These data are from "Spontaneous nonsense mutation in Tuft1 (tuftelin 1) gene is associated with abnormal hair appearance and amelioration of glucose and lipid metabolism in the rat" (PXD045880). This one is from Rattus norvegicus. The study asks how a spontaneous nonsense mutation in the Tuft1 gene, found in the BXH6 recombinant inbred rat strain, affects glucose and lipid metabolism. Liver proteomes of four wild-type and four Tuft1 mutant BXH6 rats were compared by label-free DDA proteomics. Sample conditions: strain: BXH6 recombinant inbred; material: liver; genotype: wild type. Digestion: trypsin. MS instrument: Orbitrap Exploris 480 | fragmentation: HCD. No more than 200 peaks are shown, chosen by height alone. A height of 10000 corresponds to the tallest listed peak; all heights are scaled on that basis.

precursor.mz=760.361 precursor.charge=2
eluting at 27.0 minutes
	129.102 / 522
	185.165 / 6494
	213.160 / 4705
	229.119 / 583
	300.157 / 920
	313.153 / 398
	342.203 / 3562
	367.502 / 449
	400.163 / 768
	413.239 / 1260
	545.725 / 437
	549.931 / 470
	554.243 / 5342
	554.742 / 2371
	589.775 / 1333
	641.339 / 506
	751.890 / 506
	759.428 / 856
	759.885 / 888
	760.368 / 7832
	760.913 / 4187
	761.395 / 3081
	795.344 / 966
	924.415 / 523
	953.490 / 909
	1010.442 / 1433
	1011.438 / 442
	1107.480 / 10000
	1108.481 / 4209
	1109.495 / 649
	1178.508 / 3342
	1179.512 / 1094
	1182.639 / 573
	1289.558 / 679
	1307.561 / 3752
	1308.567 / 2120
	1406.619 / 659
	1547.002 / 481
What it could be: {"IVEAPSQSESESEK": "90%"}
Chemical formula: C62H102N16O28
Calculated monoisotopic mass: 1518.7049 Da
Explained intensity: 67%
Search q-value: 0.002
Source protein: Multiple PDZ domain crumbs cell polarity complex component (Mpdz, A0A8I6AAR0)
Residues: 1209-1222
Species: Rattus norvegicus
Order not shown by the fragments: P5-Q7, S8-K14
Ion assignments:
1107.480 → y10+
185.165 → a2+
554.243 → y10++
213.160 → b2+
1108.481 → y10+ isotope
1307.561 → y12+
342.203 → b3+
1178.508 → y11+
554.742 → y10++ isotope
1308.567 → y12+ isotope
413.239 → b4+
1179.512 → y11+ isotope
795.344 → y7+
300.157 → internal VEA
1289.558 → y12-H2O+
1406.619 → y13+
229.119 → internal VE
129.102 → y1-H2O+
545.725 → y10-NH3++
313.153 → internal PSQ